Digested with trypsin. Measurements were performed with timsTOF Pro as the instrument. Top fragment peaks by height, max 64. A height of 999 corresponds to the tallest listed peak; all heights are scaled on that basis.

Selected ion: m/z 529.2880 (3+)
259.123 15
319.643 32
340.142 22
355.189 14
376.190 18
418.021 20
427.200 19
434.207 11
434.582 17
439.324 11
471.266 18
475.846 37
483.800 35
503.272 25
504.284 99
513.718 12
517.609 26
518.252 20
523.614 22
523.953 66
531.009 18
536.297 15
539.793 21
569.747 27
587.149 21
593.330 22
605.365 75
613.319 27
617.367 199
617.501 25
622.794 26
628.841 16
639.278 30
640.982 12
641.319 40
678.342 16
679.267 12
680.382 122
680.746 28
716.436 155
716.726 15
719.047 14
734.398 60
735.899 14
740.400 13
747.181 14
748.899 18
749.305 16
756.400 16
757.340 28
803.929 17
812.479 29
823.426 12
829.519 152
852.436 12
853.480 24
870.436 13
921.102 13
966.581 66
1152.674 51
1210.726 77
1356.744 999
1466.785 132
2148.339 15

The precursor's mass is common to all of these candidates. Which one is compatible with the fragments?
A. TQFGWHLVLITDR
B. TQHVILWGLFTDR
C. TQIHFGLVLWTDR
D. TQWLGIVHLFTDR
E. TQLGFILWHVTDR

Candidate A, TQFGWHLVLITDR. Matches (b and y ions) = 10 for A, 1 for B, 1 for C, 1 for D and 1 for E.

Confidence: near certain, 99%
Peak identities:
* 1356.744 = y11
* 617.367 = y5
* 716.436 = y6
* 829.519 = y7
* 1466.785 = y12-H2O
* 504.284 = y4
* 966.581 = y8
* 734.398 = y12-NH3++
* 1152.674 = y9
* 483.800 = y8++
* 812.479 = y7-NH3
* 757.340 = b6
* 523.614 = p-NH3+++
* 427.200 = b7-NH3++
* 870.436 = b7
* 852.436 = b7-H2O
* 434.207 = b4